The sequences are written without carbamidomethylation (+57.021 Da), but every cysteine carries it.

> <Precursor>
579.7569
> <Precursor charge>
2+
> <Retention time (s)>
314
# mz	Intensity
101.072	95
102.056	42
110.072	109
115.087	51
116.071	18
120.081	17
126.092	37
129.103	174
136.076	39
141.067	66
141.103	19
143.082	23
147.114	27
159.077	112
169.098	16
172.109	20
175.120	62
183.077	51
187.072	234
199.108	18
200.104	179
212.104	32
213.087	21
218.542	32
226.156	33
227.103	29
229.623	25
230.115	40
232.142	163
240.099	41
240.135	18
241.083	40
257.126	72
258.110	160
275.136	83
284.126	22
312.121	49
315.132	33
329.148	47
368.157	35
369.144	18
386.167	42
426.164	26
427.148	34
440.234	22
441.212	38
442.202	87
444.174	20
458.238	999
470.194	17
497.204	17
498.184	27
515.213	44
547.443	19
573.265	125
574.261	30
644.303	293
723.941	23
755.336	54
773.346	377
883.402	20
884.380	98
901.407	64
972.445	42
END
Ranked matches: {"ADAQEADPEGR": "99%"}
Mods: none; Elemental formula: C45H71N15O21; Precursor error: +3.8 ppm; Bonds covered: 8 of 10; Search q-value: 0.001; Measured neutral mass: 1157.499 Da
What each peak is: y1 at 175.12; y2 at 232.14; y4 at 458.24; y5 at 573.27; y6 at 644.30; y7 at 773.35; y8 at 901.41; y9 at 972.45; b2 at 187.07; b3 at 258.11; b4 at 386.17; b5 at 515.21; y4-18 at 440.23; y4-17 at 441.21; y7-18 at 755.34; y8-18 at 883.40; y8-17 at 884.38; y8-18^2+ at 442.20; b3-18 at 240.10; b4-18 at 368.16; b4-17 at 369.14; b5-18 at 497.20; b5-17 at 498.18; a2 at 159.08; a3 at 230.12; int. AQ-28 at 172.11; int. PE-28 at 199.11; int. AQ at 200.10; int. DP at 213.09; int. PE at 227.10; int. ADP at 284.13; int. DAQ at 315.13; int. AQE at 329.15; int. DAQE at 444.17; Q immonium at 101.07; E immonium at 102.06; y5 13C at 574.26

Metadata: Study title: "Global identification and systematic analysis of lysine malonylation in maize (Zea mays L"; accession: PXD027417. Organism of origin: Zea mays. Recorded for this sample: strain: Qingnong-11; material: young leaves; time: four-leaf stage; setting: greenhouse, 25 °C; extract: anti-malonyllysine antibody enrichment of tryptic peptides. Peptides were produced with trypsin as the protease. MS/MS on Q Exactive Plus, fragmentation by HCD.